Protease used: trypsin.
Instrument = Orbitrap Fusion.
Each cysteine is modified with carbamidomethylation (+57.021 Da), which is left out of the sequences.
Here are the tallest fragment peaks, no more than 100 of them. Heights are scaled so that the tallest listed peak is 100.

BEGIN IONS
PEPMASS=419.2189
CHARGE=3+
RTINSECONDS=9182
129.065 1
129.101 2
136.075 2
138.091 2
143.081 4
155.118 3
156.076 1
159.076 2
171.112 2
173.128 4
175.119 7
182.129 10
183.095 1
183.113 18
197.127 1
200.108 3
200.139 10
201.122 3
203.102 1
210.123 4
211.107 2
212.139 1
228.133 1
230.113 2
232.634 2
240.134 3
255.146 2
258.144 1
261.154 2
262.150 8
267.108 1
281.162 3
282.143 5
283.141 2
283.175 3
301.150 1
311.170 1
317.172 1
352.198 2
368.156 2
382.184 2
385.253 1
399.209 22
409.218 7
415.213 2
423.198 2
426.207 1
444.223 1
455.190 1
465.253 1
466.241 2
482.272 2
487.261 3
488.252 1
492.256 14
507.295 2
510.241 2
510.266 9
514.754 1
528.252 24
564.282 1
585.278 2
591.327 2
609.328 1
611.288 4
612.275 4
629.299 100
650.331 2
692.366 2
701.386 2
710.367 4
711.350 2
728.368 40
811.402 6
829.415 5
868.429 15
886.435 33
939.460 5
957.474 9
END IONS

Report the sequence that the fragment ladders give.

The uncharged mass of the precursor at m/z 419.2189 (3+) is 1254.635 Da.

The y ions, taken from the C-terminus, build up from water plus a proton (19.018):
y1 175.119: +156.101 = R
y2 262.150: +87.031 = S
y3 399.209: +137.059 = H
y4 528.252: +129.043 = E
y5 629.299: +101.047 = T
y6 728.368: +99.069 = V
y7 829.415: +101.047 = T
y8 886.435: +57.020 = G
y9 957.474: +71.039 = A
Step from the last y ion to MH+: 298.17 = an unread stretch

From these steps alone: <298.17>AGTVTEHSR.

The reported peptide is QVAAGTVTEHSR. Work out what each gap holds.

- QVA: calculated 298.164, observed 298.17
The whole peptide comes to 1254.632 Da, against 1254.635 measured.

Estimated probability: 0.99
Identified fragments: y1 175.119 | y2 262.150 | y3 399.209 | y3++ 200.108 | y4 528.252 | y5 629.299 | y6 728.368 | y7 829.415 | y7++ 415.213 | y8 886.435 | y9 957.474 | y10++ 514.754 | b2 228.133 | y3-NH3 382.184 | y4-H2O 510.241 | y5-H2O 611.288 | y5-NH3 612.275 | y7-H2O 811.402 | y8-H2O 868.429 | y9-H2O 939.460 | b2-H2O 210.123 | b2-NH3 211.107 | b3-H2O 281.162 | b3-NH3 282.143 | b4-H2O 352.198 | b5-H2O 409.218 | b6-H2O 510.266 | a2 200.139 | int(AG) 129.065 | int(AA) 143.081 | int(GT) 159.076 | int(VA) 171.112 | int(TV-CO) 173.128 | int(TV-H2O) 183.113 | int(TV) 201.122 | int(AGT) 230.113 | int(GTV-H2O) 240.134 | int(GTV) 258.144 | int(EH) 267.108 | int(AAGT) 301.150 | int(TEH) 368.156 | int(TEHS) 455.190